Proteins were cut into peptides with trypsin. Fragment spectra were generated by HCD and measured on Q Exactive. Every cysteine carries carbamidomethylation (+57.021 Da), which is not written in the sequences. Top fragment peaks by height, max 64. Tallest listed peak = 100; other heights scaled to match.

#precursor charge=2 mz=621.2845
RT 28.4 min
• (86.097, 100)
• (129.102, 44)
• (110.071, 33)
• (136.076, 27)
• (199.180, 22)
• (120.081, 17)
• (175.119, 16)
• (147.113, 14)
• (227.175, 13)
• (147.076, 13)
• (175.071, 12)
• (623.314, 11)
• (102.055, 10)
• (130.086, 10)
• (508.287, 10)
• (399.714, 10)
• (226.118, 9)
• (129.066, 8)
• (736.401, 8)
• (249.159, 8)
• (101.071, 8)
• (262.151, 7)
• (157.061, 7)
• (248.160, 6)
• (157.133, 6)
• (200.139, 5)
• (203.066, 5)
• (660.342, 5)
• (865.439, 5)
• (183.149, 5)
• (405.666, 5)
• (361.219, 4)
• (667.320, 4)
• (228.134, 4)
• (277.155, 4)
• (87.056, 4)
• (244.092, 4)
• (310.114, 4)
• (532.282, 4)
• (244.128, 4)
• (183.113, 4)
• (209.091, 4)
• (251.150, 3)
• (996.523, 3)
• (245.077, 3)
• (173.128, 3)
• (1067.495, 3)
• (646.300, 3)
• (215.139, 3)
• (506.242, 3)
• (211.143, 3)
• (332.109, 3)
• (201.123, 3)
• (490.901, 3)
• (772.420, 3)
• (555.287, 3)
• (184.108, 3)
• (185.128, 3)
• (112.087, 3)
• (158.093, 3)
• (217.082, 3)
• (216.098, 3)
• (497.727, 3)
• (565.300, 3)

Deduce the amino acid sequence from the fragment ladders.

Charge 2+ and m/z 621.2845 put the neutral mass of the precursor at 1240.554 Da.

In the y series, reading runs from the C-terminus and begins at water plus a proton (19.018):
y1 175.119: +156.101 = R
y2 262.151: +87.032 = S
y3 361.219: +99.068 = V
y4 508.287: +147.068 = F
y5 623.314: +115.027 = D
y6 736.401: +113.087 = L/I
y7 865.439: +129.038 = E
y9 1067.495: +202.056 = maybe D + S; order not shown
Subtracting the last y ion from MH+: 174.07 = tentatively S + S

Sequence with mass gaps: <174.07><202.056>ELDFVSR. Mass does not tell L from I, so L stands for either.

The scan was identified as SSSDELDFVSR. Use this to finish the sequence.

The gap of 174.07 is SS, calculated 174.064.
The gap of 202.056 is SD, calculated 202.059.
Its calculated mass is 1240.557 Da, and the precursor gives 1240.554.

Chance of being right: 0.99
Assignments: 86.097 immonium L/I; 120.081 immonium F; 175.119 y1+; 147.076 a2+; 175.071 b2+; 623.314 y5+; 102.055 immonium E; 508.287 y4+; 736.401 y6+; 262.151 y2+; 157.061 b2-H2O+; 865.439 y7+; 361.219 y3+; 244.092 b3-H2O+; 1067.495 y9+; 332.109 int SDE; 112.087 immonium R-NH3; 158.093 y1-NH3+